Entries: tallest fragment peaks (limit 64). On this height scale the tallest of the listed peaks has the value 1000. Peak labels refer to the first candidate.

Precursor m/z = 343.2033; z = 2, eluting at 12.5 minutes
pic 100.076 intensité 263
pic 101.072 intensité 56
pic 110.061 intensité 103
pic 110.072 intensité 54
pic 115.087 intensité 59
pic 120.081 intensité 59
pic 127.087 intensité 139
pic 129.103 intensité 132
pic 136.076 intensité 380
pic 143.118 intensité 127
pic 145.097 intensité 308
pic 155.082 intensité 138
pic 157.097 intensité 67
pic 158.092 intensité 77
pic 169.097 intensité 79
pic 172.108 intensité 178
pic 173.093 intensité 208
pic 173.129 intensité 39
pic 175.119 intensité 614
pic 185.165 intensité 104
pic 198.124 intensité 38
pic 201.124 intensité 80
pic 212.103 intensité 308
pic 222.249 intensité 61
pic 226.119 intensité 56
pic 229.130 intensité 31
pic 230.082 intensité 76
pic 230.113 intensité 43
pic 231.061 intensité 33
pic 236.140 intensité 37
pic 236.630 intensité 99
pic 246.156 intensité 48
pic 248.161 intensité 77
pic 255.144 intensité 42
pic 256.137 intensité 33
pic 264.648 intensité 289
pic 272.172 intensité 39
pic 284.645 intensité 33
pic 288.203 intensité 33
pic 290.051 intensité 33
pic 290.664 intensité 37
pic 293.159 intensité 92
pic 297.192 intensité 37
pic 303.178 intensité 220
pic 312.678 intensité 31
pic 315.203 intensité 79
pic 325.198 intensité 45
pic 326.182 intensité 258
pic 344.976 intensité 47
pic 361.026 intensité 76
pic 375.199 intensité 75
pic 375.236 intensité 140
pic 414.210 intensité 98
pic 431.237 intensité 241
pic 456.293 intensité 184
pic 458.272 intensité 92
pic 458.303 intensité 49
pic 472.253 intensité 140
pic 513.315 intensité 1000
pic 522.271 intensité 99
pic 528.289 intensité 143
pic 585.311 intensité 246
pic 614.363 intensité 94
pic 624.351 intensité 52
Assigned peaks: 175.119 is y1 +R, 246.156 is y2 +A, 456.293 is y4 +IP, 513.315 is y5 +G, 614.363 is y6 +T, 173.093 is b2 +AT, 230.113 is b3 +G, 158.092 is y1-17, 229.130 is y2-17, 325.198 is y3-18, 326.182 is y3-17, 155.082 is b2-18, 212.103 is b3-18, 145.097 is a2, 169.097 is internal-PA
ID: ATGIPAR [95%]
PTMs: none
Precursor error: +0.3 ppm
Share of listed intensity explained: 42%
Cleavages seen: 5 of 6
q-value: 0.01
Residues whose order the peaks leave open: I4-P5

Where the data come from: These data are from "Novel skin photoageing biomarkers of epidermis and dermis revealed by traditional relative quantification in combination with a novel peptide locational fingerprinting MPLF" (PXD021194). In terms of species, the sample is from Homo sapiens. Cleavage enzyme: trypsin. Acquired on Q Exactive.